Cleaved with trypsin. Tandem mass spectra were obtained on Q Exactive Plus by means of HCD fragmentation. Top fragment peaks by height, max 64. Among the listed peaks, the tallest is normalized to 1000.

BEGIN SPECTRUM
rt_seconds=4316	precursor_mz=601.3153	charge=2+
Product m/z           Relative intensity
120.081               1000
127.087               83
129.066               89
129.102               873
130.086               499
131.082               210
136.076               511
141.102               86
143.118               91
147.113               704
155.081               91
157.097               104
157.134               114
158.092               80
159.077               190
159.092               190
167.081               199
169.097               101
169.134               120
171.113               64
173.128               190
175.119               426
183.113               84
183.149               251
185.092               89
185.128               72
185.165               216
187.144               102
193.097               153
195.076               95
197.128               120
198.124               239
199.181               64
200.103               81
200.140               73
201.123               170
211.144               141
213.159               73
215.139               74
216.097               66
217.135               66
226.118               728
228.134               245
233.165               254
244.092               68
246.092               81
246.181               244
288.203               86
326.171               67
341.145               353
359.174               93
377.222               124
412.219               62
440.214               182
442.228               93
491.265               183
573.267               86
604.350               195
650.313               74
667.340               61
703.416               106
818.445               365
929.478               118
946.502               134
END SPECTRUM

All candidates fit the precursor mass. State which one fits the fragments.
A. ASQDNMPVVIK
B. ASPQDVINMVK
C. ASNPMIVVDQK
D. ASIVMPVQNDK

B, sequence ASPQDVINMVK. Number of matched b and y ions: 2 for A, 9 for B, 2 for C and 2 for D.

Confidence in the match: firm
Fragment matches:
  147.113 y1
  246.181 y2
  377.222 y3
  491.265 y4
  604.350 y5
  703.416 y6
  818.445 y7
  946.502 y8
  159.077 b2
  129.102 y1-18
  130.086 y1-17
  929.478 y8-17
  131.082 a2
  228.134 a3
  341.145 int PQD
  359.174 int INM
  440.214 int PQDV
  442.228 int DVIN
  667.340 int PQDVIN